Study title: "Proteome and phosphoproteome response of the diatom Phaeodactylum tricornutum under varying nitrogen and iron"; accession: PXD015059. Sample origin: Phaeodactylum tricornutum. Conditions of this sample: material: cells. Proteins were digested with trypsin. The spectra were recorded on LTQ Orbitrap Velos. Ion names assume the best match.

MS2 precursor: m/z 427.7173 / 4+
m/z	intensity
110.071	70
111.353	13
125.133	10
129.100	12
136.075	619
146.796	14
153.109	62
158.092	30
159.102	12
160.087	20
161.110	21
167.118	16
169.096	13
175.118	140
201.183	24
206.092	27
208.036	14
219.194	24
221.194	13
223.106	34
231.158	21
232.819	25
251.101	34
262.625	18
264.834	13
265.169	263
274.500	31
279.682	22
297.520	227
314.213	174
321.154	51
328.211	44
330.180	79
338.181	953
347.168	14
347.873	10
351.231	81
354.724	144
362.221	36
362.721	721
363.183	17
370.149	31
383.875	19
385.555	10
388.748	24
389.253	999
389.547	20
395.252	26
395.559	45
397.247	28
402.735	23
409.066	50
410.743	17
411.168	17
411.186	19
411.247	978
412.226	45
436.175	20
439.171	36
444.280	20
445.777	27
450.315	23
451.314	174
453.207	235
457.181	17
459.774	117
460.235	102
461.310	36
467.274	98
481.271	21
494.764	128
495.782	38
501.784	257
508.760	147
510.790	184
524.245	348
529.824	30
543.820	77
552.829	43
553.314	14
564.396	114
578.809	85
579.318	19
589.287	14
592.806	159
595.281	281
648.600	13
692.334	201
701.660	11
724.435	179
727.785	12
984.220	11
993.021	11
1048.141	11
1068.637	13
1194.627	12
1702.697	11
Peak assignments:
| m/z | ion |
|---|---|
| 175.118 | y1 |
| 338.181 | y2 |
| 453.207 | y3 |
| 524.245 | y4 |
| 262.625 | y4²⁺ |
| 595.281 | y5 |
| 692.334 | y6 |
| 461.310 | b1 |
| 231.158 | b1²⁺ |
| 279.682 | b2²⁺ |
| 328.211 | b3²⁺ |
| 460.235 | b5²⁺ |
| 508.760 | b6²⁺ |
| 592.806 | b8²⁺ |
| 158.092 | y1-NH3 |
| 321.154 | y2-NH3 |
| 436.175 | y3-NH3 |
| 724.435 | b4-H3PO4 |
| 362.721 | b4-H3PO4²⁺ |
| 411.247 | b5-H3PO4²⁺ |
| 459.774 | b6-H3PO4²⁺ |
| 543.820 | b8-H3PO4²⁺ |
| 169.096 | int PA |
| 136.075 | immonium Y |
Ranked matches: {"[iTRAQ8plex]-RPPS[Phospho]PPPAADYR": "very strong, 99%"}
Modifications: an iTRAQ 8-plex tag on the N-terminus and phosphorylation on S4
Calculated monoisotopic mass: 1706.8448 Da
Mass error: -2.8 ppm
Matched intensity: 56%
Cleavages seen: 10 of 11
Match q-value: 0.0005
From protein: RRM domain-containing protein (PHATRDRAFT_47737, B7G4Q6)
Species: Phaeodactylum tricornutum